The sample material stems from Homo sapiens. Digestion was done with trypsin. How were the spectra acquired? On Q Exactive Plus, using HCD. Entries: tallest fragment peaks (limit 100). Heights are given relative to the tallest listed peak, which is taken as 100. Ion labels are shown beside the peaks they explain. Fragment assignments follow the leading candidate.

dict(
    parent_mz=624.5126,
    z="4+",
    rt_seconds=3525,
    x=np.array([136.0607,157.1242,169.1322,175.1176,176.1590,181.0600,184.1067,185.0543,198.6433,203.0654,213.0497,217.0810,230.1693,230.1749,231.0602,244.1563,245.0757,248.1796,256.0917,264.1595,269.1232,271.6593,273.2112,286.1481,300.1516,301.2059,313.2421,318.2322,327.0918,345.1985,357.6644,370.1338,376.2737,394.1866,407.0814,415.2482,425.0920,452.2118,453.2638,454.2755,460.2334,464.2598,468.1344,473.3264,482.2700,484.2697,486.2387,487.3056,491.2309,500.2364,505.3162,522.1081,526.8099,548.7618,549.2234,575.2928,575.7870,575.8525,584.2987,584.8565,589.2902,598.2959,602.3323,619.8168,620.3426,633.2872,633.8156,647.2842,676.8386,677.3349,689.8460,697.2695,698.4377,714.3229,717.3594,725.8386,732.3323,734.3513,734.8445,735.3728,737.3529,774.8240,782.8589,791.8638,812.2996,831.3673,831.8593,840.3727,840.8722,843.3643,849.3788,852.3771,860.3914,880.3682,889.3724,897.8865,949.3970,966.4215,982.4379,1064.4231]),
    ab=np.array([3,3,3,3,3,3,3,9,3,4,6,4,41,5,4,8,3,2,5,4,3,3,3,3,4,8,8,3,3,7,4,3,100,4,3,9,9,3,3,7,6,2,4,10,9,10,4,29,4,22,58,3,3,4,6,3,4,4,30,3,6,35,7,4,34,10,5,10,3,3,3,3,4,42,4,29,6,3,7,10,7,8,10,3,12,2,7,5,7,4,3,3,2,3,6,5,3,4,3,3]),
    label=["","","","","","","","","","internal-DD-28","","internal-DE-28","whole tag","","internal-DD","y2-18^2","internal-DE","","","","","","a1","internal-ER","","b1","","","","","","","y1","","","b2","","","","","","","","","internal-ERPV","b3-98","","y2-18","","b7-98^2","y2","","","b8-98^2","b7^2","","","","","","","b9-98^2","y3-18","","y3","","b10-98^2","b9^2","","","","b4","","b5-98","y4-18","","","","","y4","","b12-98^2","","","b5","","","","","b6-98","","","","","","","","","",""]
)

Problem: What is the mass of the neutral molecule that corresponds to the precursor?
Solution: 2494.021 Da, from (m/z − 1.00728) × 4.

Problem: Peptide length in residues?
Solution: Length: 17 residues.

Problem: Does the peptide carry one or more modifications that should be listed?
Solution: Yes, specifically a TMT 6/10/11-plex tag on the N-terminus, phosphorylation on S3, phosphorylation on S11 and a TMT 6/10/11-plex tag on K17.

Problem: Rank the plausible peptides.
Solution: [+229.1629]-ANS[+79.9663]DDERPVAS[+79.9663]DNDDEK[+229.1629]
ID confidence: very high

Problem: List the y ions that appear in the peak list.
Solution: y1, y2, y3 and y4.

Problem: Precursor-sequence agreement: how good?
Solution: The theoretical m/z is 624.5149, which gives an error of -3.6 ppm.

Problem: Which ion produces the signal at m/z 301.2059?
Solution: Peak at m/z 301.2059, assigned b1: the first residue (A), charge 1+.